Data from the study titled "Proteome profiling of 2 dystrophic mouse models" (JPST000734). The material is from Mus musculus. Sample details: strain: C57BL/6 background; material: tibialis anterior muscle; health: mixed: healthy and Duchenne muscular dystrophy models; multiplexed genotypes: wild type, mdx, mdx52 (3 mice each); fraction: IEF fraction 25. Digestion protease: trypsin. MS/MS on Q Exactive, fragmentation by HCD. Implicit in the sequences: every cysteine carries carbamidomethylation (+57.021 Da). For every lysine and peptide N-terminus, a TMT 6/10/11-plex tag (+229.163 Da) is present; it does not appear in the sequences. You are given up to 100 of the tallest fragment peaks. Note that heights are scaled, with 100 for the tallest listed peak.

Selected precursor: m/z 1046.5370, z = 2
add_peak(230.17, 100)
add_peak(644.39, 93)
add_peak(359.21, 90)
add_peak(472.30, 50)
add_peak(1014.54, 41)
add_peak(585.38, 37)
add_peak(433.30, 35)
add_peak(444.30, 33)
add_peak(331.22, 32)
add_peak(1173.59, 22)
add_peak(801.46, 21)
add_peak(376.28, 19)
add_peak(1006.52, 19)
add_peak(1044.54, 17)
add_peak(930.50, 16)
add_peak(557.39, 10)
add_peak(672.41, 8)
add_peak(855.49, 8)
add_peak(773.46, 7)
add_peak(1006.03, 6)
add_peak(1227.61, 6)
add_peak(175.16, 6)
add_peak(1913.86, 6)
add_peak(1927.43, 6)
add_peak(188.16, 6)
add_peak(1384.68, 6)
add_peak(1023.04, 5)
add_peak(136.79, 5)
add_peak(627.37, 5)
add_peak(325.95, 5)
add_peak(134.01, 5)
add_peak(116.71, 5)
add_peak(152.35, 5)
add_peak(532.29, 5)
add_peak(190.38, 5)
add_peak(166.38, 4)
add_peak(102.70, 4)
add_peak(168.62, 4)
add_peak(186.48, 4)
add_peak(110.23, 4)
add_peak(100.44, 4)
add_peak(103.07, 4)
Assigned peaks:
* 376.28 = y1
* 433.30 = y2
* 644.39 = y4
* 359.21 = b1
* 472.30 = b2
* 585.38 = b3
* 672.41 = b4
* 801.46 = b5
* 930.50 = b6
* 1044.54 = b7
* 1173.59 = b8
* 627.37 = y4-NH3
* 855.49 = y6-CH4SO
* 1227.61 = y9-CH4SO
* 1384.68 = b10-CH4SO
* 331.22 = a1
* 444.30 = a2
* 557.39 = a3
* 773.46 = a5
* 1014.54 = precursor-CH4SO 2+
* 230.17 = cleaved tag
Matches: {"EILSEENEM[Oxidation]QPNGK": "99%"}
Chemical formula: C82[13C]8H148N20[15N]2O32S; Precursor neutral mass: 2091.059 Da